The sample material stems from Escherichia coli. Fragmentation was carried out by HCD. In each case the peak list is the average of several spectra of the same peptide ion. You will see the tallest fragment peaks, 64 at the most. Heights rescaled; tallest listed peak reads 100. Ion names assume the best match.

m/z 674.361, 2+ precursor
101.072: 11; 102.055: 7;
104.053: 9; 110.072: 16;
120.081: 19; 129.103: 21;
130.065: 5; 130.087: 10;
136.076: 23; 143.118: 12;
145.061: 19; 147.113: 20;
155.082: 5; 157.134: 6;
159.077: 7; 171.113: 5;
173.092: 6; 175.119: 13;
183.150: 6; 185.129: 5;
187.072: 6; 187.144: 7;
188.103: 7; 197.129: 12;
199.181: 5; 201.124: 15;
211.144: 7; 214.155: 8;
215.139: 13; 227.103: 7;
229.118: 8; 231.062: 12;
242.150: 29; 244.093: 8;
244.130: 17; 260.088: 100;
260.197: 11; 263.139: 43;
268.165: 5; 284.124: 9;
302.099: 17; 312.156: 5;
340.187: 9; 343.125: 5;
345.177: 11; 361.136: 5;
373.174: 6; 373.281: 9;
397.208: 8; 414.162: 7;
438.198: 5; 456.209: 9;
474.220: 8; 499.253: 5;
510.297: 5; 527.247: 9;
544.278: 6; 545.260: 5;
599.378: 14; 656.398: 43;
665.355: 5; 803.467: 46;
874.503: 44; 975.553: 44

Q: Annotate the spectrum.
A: 147.113 y1+, 260.197 y2+, 373.281 y3+, 599.378 y5+, 656.398 y6+, 803.467 y7+, 874.503 y8+, 975.553 y9+, 145.061 b2+, 260.088 b3+, 373.174 b4+, 474.220 b5+, 545.260 b6+, 129.103 y1-H2O+, 130.087 y1-NH3+, 456.209 b5-H2O+, 527.247 b6-H2O+, 345.177 a4+, 665.355 p-H2O++, 155.082 internal GP, 173.092 internal TA, 187.144 internal LT-CO, 197.129 internal LT-H2O, 201.124 internal DL-CO, 215.139 internal LT, 227.103 internal PE, 229.118 internal DL, 284.124 internal GPE, 340.187 internal PEL, 397.208 internal GPEL, 102.055 E immonium, 120.081 F immonium

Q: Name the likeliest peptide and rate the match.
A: SGDLTAFGPELLK
Match confidence: almost certain
Close rivals: none close